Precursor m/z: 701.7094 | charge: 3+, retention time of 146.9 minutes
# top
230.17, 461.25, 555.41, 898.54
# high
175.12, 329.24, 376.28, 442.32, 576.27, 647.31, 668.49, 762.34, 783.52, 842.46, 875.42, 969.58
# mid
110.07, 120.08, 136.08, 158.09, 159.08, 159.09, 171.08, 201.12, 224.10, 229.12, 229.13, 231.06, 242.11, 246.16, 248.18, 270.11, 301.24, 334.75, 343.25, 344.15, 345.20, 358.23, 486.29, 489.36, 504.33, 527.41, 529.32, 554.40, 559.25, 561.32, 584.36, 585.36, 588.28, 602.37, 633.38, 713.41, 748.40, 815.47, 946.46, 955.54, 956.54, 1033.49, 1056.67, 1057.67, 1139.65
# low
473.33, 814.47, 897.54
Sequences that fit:
- (+229.16)-VLILDDATSALDAN(+0.98)SQAR | 99%
Modifications: a TMT 6/10/11-plex tag on the N-terminus and deamidation on N14
Elemental formula: C86[13C]4H152N23[15N]O33
Calculated monoisotopic mass: 2102.1058 Da
Precursor error: +0.3 ppm
Cleavages seen: 16 of 17
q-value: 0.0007
Protein match: Antigen peptide transporter 1 (TAP1, A0A0B8RT32)
Species: Sus scrofa
Precursor neutral mass: 2102.106 Da
Residues the ladder does not order: S15-Q16
Marked peaks: y(1) (175.12); y(2) (246.16); y(4) (461.25); y(5) (576.27); y(6) (647.31); y(7) (762.34); y(8) (875.42); y(9) (946.46); y(10) (1033.49); b(1) (329.24); b(2) (442.32); b(3) (555.41); b(4) (668.49); b(5) (783.52); b(6) (898.54); b(7) (969.58); y(1)-NH3 (158.09); y(2)-NH3 (229.13); y(5)-NH3 (559.25); b(9)-H2O (1139.65); a(1) (301.24); a(3) (527.41); int. SA (159.08); int. LD-CO (201.12); int. LD (229.12); int. DD (231.06); int. LDD (344.15); intact tag (230.17)

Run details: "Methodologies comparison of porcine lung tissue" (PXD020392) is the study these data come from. This one is from Sus scrofa domesticus. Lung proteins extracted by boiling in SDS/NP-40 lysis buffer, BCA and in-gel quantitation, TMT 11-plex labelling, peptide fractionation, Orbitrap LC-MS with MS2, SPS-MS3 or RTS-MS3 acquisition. Sample conditions: material: lung tissue; tmt mix: control and hydrogen sulfide inhalation lung samples; fraction: fraction 4. Protein digestion was performed with trypsin. Acquisition details: instrument Orbitrap Fusion Lumos, fragmentation HCD.